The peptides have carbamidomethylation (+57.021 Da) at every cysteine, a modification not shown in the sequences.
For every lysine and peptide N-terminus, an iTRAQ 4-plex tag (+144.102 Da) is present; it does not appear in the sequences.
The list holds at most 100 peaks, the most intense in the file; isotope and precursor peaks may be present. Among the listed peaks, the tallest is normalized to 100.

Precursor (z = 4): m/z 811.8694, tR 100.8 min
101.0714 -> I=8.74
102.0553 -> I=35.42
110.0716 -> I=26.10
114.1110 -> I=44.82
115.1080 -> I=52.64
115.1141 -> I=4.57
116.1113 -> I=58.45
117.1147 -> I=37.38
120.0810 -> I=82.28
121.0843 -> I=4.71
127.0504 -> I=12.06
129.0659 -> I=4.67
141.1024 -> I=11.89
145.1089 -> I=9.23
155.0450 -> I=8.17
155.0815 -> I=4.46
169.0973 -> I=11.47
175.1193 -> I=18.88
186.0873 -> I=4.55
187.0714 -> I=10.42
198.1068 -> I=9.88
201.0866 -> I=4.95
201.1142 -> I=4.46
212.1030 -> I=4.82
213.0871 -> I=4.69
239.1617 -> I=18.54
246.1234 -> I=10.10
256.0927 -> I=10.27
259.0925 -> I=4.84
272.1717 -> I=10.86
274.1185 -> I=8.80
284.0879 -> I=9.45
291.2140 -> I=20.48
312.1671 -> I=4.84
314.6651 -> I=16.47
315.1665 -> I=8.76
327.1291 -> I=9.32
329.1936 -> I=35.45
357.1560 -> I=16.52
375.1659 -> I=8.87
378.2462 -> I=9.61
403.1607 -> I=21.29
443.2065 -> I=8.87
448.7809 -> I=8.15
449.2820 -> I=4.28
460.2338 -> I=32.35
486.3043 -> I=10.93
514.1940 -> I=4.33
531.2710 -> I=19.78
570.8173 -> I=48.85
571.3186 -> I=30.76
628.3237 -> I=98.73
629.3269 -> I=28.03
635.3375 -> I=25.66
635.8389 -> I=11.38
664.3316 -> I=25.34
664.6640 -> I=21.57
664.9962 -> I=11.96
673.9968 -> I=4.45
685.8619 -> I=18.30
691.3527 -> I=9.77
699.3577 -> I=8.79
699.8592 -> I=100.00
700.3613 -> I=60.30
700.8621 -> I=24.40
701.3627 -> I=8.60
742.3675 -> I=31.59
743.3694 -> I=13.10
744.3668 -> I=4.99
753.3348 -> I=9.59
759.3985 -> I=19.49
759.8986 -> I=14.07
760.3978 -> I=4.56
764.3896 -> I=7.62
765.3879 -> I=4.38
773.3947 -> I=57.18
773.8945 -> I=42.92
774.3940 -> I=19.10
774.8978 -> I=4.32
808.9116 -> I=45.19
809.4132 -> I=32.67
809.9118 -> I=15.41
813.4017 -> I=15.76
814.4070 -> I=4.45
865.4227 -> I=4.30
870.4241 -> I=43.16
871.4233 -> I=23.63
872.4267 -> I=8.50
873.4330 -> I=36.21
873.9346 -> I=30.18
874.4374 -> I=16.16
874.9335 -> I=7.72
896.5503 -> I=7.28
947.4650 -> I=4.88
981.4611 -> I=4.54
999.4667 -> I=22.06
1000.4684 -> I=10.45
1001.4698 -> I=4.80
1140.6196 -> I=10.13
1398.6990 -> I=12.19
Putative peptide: RPKPEEDEEFAEFS[Phospho]GEEGANPAMGPR (0.99)
Formula: C130[13C]6H207N36[15N]2O50PS; Error: +1.9 ppm; Share of listed intensity explained: 79%; Backbone bonds with an ion: 16 of 25; Source protein: Lysine-specific demethylase 4C (Kdm4c, Q8VCD7); Protein positions: 382-407; Species: Mus musculus; Measured neutral mass: 3243.448 Da; Residues whose order the peaks leave open: R1-E5, E6-D7, F13-E16, G18-A19
Ions assigned:
* 699.8592 = b9++
* 628.3237 = y6
* 120.0810 = imm(F)
* 700.3613 = b9++ M+1
* 116.1113 = reporter ion
* 773.3947 = b10++
* 115.1080 = reporter ion
* 570.8173 = b7++
* 808.9116 = b11++
* 114.1110 = reporter ion
* 870.4241 = y9
* 773.8945 = b10++ M+1
* 117.1147 = reporter ion
* 873.4330 = b12++
* 329.1936 = y3
* 102.0553 = imm(E)
* 809.4132 = b11++ M+1
* 460.2338 = y4
* 742.3675 = y7
* 571.3186 = b7++ M+1
* 873.9346 = b12++ M+1
* 629.3269 = y6 M+1
* 635.3375 = b8++
* 700.8621 = b9++ M+2
* 871.4233 = y9 M+1
* 999.4667 = y10
* 531.2710 = y5
* 774.3940 = b10++ M+2
* 175.1193 = y1
* 314.6651 = y6++
* 874.4374 = b12++ M+2
* 809.9118 = b11++ M+2
* 743.3694 = y7 M+1
* 1398.6990 = b9
* 141.1024 = int(PA-CO)
* 169.0973 = int(PA)
* 635.8389 = b8++ M+1
* 272.1717 = y2
* 1000.4684 = y10 M+1
* 187.0714 = int(GE)
* 1140.6196 = b7
* 145.1089 = cleaved tag
* 443.2065 = y4-NH3
* 315.1665 = y6++ M+1
* 101.0714 = int(GA-CO)
* 701.3627 = b9++ M+3
* 872.4267 = y9 M+2
* 448.7809 = b5++
* 874.9335 = b12++ M+3
* 764.3896 = b10-H2O++
* 896.5503 = b5
* 744.3668 = y7 M+2
* 201.0866 = int(AE)
* 312.1671 = y3-NH3
* 259.0925 = int(EE)
* 212.1030 = int(NP)
* 1001.4698 = y10 M+2
* 121.0843 = imm(F) M+1
* 129.0659 = int(GA)
* 115.1141 = reporter ion
* 186.0873 = int(AN)
* 981.4611 = y10-H2O
* 155.0815 = int(GP)
* 774.8978 = b10++ M+3
* 449.2820 = b5++ M+1

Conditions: In terms of species, the sample is from Mus musculus. Proteolytic enzyme: trypsin. MS instrument: Q Exactive.